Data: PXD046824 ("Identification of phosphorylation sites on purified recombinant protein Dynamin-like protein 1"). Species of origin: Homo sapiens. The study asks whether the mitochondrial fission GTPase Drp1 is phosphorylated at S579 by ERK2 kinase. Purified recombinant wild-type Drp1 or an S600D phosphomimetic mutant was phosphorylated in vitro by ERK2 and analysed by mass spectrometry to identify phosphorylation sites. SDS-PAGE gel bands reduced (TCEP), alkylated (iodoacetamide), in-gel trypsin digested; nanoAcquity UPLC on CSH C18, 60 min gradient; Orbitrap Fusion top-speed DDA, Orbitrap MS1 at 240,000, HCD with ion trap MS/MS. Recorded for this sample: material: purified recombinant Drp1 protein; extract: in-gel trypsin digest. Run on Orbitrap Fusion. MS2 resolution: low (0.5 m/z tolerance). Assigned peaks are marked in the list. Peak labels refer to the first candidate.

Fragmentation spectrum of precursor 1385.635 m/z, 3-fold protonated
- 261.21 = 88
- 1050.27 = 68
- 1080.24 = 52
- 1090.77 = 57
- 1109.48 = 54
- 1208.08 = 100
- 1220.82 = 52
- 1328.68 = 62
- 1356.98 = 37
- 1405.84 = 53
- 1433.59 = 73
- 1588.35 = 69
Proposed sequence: unassigned
Neutral mass: 4153.883 Da